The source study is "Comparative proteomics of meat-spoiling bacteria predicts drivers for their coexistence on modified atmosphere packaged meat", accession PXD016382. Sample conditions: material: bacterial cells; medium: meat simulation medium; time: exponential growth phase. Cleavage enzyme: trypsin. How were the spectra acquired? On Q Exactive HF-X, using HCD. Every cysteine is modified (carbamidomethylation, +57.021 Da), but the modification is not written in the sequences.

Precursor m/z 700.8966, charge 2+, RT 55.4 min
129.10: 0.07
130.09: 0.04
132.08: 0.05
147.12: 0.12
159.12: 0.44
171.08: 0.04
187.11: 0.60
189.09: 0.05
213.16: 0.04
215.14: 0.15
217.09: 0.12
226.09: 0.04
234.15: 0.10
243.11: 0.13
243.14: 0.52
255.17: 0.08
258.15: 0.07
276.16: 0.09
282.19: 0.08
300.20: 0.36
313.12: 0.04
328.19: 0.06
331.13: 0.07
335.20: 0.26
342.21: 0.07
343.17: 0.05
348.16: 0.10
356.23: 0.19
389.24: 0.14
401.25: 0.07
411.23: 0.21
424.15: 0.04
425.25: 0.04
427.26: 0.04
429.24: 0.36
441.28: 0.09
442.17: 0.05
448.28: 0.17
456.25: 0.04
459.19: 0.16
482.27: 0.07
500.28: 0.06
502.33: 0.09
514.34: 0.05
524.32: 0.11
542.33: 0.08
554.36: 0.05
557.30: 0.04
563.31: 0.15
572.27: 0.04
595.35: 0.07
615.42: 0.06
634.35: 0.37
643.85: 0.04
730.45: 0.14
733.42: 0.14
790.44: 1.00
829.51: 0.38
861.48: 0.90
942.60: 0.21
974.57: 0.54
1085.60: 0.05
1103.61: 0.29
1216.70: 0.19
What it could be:
1) TN(deam)NQIVDIIIEK 0.99
Modified residues: deamidation on N2; Elemental formula: C61H105N15O22; Error: +16.3 ppm; Source protein: dTDP-glucose 4,6-dehydratase (rfbB, A0A4R9CNZ2); Organism: Carnobacterium divergens
Peaks accounted for: 129.10 is y1-H2O | 130.09 is y1-NH3 | 147.12 is y1 | 189.09 is a2 | 217.09 is b2 | 258.15 is y2-H2O | 276.16 is y2 | 313.12 is b3-H2O | 331.13 is b3 | 389.24 is y3 | 442.17 is b4-NH3 | 459.19 is b4 | 502.33 is y4 | 572.27 is b5 | 615.42 is y5 | 730.45 is y6 | 829.51 is y7 | 942.60 is y8